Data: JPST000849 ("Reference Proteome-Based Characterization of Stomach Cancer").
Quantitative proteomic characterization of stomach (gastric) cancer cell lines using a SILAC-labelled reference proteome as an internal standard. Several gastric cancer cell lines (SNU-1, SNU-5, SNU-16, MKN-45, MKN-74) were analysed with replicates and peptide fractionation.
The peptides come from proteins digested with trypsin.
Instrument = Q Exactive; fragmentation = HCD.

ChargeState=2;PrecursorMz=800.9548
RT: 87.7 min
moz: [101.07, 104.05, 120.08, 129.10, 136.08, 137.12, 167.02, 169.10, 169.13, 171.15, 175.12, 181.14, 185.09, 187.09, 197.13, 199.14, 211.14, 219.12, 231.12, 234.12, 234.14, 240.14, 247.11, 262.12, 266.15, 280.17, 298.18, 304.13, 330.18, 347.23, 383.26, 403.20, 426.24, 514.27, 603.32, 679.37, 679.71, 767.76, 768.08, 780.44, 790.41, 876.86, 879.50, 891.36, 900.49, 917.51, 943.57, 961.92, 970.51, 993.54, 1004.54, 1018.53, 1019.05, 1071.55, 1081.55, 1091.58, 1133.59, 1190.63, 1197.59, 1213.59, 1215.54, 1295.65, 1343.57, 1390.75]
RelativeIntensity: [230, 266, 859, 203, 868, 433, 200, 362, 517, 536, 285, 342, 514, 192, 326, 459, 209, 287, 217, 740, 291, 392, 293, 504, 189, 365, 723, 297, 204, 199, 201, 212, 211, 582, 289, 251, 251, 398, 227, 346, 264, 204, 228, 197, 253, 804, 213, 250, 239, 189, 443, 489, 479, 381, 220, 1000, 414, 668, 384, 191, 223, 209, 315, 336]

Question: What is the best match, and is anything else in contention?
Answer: IPSIVSSPLNSPLDR[Label:13C(6)]
Match probability: 99%

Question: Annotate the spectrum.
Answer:
181.14: y1
211.14: b2
280.17: b3-18
298.18: b3
900.49: y8-17
917.51: y8
1004.54: y9
1091.58: y10
1190.63: y11
1390.75: y13

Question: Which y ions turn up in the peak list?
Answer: y1, y8, y9, y10, y11 and y13.